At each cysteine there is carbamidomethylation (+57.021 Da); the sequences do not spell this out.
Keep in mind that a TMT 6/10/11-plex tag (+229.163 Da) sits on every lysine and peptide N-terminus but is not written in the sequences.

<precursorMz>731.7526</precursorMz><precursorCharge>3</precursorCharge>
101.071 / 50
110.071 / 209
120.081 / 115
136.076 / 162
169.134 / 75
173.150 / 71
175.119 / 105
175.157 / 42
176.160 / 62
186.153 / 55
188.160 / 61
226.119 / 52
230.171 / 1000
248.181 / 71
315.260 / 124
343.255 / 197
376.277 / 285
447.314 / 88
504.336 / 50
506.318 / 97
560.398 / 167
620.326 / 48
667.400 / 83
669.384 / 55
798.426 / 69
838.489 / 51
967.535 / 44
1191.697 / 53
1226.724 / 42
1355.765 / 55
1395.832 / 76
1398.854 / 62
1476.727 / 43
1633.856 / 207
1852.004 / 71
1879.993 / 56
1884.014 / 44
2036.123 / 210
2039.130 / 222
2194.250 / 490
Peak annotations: y1 at 376.277, y2 at 447.314, y3 at 560.398, y5 at 838.489, y6 at 967.535, y8 at 1395.832, b1 at 343.255, b2 at 506.318, b3 at 669.384, b4 at 798.426, b6 at 1226.724, b7 at 1355.765, b9 at 1633.856, a1 at 315.260, imm. Y at 136.076, intact tag at 230.171
Call: LYYEAKEYDLAK
Confidence: 99%
Elemental formula: C95[13C]12H164N17[15N]3O28 | Calculated mass: 2192.2338 Da | Matched intensity: 53% | Bond coverage: 9 of 11 | Order not fixed by the main ion series: A5-K6, Y8-D9

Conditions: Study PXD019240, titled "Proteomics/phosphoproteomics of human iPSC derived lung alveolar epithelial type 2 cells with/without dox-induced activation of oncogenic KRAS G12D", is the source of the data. Organism of origin: Homo sapiens. Sample conditions: strain: iPSC line with NKX2-1 GFP and SFTPC tdTomato reporters; material: iPSC-derived alveolar epithelial type 2 cells; genotype: doxycycline-inducible KRAS G12D in AAVS1; extract: whole proteome; tmt mix: doxycycline vs vehicle. Digestion was done with trypsin. Spectra were acquired on Q Exactive HF-X. Fragment m/z values are singly charged equivalents where a charge could be assigned, and as recorded otherwise.